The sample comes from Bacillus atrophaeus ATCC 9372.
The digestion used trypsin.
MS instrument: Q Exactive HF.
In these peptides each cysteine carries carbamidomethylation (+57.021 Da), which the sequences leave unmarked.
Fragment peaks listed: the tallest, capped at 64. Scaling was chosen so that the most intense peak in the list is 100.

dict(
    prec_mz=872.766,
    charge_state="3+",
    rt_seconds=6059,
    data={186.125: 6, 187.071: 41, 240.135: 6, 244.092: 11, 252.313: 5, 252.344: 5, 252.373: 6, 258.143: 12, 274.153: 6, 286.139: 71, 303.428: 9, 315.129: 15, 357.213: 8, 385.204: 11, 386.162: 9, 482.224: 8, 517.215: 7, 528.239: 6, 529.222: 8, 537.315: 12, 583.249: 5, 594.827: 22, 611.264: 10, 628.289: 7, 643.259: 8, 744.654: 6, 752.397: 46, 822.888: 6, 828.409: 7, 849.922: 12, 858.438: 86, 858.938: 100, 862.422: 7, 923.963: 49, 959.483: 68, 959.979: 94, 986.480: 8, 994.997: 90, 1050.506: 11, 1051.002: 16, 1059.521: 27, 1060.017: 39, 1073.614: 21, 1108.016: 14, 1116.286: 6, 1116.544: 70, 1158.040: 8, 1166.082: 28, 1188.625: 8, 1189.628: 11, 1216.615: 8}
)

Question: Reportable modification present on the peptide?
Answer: No, there is none to report.

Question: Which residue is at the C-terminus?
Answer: That is arginine (R).

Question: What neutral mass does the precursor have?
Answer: Multiplying (m/z − 1.00728) by 3 gives a neutral mass of 2615.276 Da.

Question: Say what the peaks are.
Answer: 1073.614 (y_8), 537.315 (y_8^2), 594.827 (y_9^2 +D), 752.397 (y_12^2 +LSD), 858.438 (y_14^2 +PD), 923.963 (y_15^2 +M), 959.483 (y_16^2 +A), 994.997 (y_17^2 +A), 1059.521 (y_18^2 +E), 1116.544 (y_19^2 +N), 1166.082 (y_20^2 +V), 187.071 (b_2 +GE), 286.139 (b_3 +V), 385.204 (b_4 +V), 628.289 (b_6 +NE), 849.922 (y_14-NH3^2), 986.480 (y_17-NH3^2), 1050.506 (y_18-H2O^2), 1051.002 (y_18-NH3^2), 1108.016 (y_19-NH3^2), 482.224 (b_5-NH3), 611.264 (b_6-NH3), 258.143 (a_3), 357.213 (a_4), 244.092 (internal-NE), 315.129 (internal-NEA), 643.259 (internal-PDLSDD), 858.938 (y_14^2+i), 959.979 (y_16^2+i), 1060.017 (y_18^2+i)

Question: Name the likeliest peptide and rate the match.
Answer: GEVVNEAAMPDLSDDQLKELMRR, confident, 99%